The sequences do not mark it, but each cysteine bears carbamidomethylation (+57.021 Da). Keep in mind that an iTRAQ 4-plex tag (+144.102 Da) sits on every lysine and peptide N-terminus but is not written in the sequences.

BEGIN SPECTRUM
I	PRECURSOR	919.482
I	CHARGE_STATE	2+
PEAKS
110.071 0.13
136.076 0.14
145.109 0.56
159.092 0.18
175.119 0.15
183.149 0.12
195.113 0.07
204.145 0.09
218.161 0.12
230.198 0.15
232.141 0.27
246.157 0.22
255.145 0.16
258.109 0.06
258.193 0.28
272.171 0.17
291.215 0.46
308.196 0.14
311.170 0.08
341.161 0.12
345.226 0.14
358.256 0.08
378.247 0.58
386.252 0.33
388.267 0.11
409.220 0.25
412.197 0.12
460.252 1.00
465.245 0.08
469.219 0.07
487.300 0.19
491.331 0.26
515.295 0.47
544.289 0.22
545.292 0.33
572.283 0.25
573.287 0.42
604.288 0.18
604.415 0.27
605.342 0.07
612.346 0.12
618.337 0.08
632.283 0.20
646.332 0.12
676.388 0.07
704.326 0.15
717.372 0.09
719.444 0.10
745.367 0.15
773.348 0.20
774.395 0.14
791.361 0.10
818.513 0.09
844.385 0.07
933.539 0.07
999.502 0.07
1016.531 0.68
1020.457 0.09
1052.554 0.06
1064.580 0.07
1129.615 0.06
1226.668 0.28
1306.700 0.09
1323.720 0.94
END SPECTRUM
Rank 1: SLDWQMDVDLLSK
How sure: secure, 99%
PTMs: only the fixed ones | Elemental formula: C76[13C]6H132N18[15N]2O25S | Share of listed intensity explained: 35% | Backbone bonds with an ion: 12 of 12 | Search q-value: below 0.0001 | Source protein: 26S proteasome non-ATPase regulatory subunit 6 (Psmd6, Q99JI4) | Organism: Mus musculus | Stretches of unproven order: none
Assignments: 460.252 -> b3 | 378.247 -> y2 | 145.109 -> cleaved tag | 291.215 -> y1 | 232.141 -> b1 | 604.415 -> y4 | 491.331 -> y3 | 159.092 -> W immonium | 774.395 -> b5 | 345.226 -> b2 | 646.332 -> b4 | 719.444 -> y5 | 818.513 -> y6 | 1020.457 -> b7 | 204.145 -> a1 | 618.337 -> a4 | 933.539 -> y7 | 1064.580 -> y8

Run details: The specimen is from Mus musculus. The protein sample was treated with trypsin for digestion. Which instrument? Q Exactive.